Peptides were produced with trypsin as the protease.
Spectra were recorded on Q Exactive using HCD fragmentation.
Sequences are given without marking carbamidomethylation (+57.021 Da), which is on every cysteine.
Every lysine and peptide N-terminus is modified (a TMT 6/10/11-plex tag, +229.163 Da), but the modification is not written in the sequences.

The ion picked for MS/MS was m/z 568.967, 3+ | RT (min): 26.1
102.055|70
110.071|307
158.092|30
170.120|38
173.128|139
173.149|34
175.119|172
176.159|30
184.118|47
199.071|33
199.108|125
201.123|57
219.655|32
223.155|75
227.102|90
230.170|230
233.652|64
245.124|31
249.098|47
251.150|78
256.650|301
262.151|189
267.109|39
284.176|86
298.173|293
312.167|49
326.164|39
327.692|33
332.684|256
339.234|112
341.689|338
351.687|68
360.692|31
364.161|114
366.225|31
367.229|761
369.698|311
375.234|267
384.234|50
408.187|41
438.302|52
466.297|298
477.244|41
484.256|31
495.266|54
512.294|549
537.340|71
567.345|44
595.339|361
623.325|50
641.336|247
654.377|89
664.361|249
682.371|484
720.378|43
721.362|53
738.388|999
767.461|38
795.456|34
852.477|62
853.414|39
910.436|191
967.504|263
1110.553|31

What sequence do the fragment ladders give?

Precursor at m/z 568.967 and 3+, hence neutral mass 1703.879 Da.

y fragments, read from the C-terminus, starting with one water and one proton (19.018):
y1 175.119: +156.101 = R
y2 262.151: +87.032 = S
y3 375.234: +113.083 = L/I
y4 512.294: +137.060 = H
y5 641.336: +129.042 = E
y6 738.388: +97.052 = P
y7 853.414: +115.026 = D
y8 910.436: +57.022 = G
y10 1110.553: +200.117 = a gap that may be L/I + S, or T + V (this step gives no order)
Step from the final y ion to the whole peptide (MH+): 594.33 = a gap, left open

b series | from N-terminus | start H+ (1.007):
b1 367.229: +366.222 = H with the terminal +229.16
b2 466.297: +99.068 = V
b3 595.339: +129.042 = E
b4 682.371: +87.032 = S
b5 795.456: +113.085 = L/I
b6 852.477: +57.021 = G
b7 967.504: +115.027 = D

matched_peptide = HVESIGDPEHISR; calculated_mass = 1703.879 Da. These steps cannot tell L from I.

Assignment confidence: 99%
Identified fragments:
102.055  E immonium
110.071  H immonium
158.092  y1-NH3
173.128  int. SI-CO
175.119  y1
184.118  b1++
199.108  int. PE-CO
201.123  int. SI
223.155  int. HI-CO
227.102  int. PE
230.170  tag ion
233.652  b2++
245.124  y2-NH3
249.098  int. EH-H2O
251.150  int. HI
256.650  y4++
262.151  y2
267.109  int. EH
298.173  b3++
312.167  y5-H2O++
332.684  b4-H2O++
339.234  a1
341.689  b4++
360.692  y6-H2O++
364.161  int. PEH
367.229  b1
369.698  y6++
375.234  y3
438.302  a2
466.297  b2
477.244  int. PEHI
484.256  b7++
495.266  y4-NH3
512.294  y4
567.345  a3
595.339  b3
623.325  y5-H2O
641.336  y5
654.377  a4
664.361  b4-H2O
682.371  b4
720.378  y6-H2O
721.362  y6-NH3
738.388  y6
767.461  a5
795.456  b5
852.477  b6
853.414  y7
910.436  y8
967.504  b7
1110.553  y10